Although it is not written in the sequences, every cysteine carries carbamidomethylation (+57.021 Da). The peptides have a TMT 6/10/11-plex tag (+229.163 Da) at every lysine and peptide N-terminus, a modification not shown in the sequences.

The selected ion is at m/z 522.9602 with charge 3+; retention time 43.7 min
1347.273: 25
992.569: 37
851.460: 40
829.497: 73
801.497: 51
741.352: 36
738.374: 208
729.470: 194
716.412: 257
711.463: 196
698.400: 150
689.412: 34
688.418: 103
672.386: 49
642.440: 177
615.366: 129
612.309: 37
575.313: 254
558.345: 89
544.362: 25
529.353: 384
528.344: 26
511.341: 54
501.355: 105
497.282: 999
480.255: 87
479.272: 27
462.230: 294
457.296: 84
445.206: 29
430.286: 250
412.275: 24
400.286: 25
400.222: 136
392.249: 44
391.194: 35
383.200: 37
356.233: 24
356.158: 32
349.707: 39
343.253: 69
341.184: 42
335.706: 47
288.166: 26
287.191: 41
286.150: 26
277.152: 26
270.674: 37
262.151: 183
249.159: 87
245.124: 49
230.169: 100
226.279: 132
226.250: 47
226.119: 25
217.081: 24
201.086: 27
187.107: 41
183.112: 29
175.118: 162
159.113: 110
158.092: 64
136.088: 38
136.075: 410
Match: GLGTGTLYIAESR (prob. 99%)
Modifications: only the fixed ones | Molecular formula: C66[13C]4H116N17[15N]O22 | Calculated monoisotopic mass: 1565.8616 Da | Precursor mass error: -1.8 ppm | Share of listed intensity explained: 42% | Backbone bonds with an ion: 11 of 12 | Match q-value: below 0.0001 | From protein: Methylosome subunit pICln (CLNS1A, P54105) | Species: Homo sapiens | Neutral mass: 1565.859 Da
Ion assignments:
  175.118 y1
  262.151 y2
  391.194 y3
  462.230 y4
  575.313 y5
  738.374 y6
  851.460 y7
  287.191 b1
  457.296 b3
  558.345 b4
  615.366 b5
  716.412 b6
  829.497 b7
  992.569 b8
  158.092 y1-NH3
  245.124 y2-NH3
  445.206 y4-NH3
  698.400 b6-H2O
  688.418 a6
  801.497 a7
  136.075 Imm-Y
  230.169 whole tag

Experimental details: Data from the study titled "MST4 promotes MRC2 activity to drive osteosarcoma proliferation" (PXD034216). This sample is of Homo sapiens origin. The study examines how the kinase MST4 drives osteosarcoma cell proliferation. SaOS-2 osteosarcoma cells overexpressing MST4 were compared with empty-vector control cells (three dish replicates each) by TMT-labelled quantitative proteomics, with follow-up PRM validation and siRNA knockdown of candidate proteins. Conditions of this sample: strain: SaOS-2; material: osteosarcoma cells; tmt mix: MST4 overexpression and empty vector control, three replicates each. Proteolysis was carried out with trypsin. Instrument: Orbitrap Fusion, HCD.